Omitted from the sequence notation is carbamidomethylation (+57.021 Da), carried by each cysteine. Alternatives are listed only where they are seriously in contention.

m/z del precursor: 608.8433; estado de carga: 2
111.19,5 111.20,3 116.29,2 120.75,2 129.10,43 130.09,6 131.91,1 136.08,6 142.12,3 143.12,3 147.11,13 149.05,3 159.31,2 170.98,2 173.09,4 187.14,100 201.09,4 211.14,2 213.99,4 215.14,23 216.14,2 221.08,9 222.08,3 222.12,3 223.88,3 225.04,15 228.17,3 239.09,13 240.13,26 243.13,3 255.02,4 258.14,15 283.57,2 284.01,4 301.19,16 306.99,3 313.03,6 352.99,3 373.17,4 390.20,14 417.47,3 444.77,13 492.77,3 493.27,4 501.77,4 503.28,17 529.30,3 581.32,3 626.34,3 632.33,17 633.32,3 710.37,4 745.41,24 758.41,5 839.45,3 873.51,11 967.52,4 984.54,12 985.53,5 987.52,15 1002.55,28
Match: TIEKLELNEK
Est. probability: 0.99
Other possibilities: none
Precursor error: +0.8 ppm
Share of listed intensity explained: 61%
Bonds covered: 7 of 9
Protein: Platelet endothelial cell adhesion molecule (PECAM1, P16284)
Residues: 164-173
Taxon: Homo sapiens
Precursor neutral mass: 1215.672 Da
Peak assignments: 187.14 a2; 129.10 y1-H2O; 1002.55 y8; 745.41 y6; 215.14 b2; 632.33 y5; 503.28 y4; 258.14 y2-H2O; 390.20 y3; 147.11 y1; 984.54 y8-H2O; 873.51 y7; 130.09 y1-NH3; 985.53 y8-NH3; 493.27 y8-NH3²⁺; 373.17 y3-NH3; 501.77 y8²⁺; 243.13 IE internal; 492.77 y8-H2O²⁺; 216.14 b2 iso1

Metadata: The sample comes from Homo sapiens. Fragmentation mode: HCD.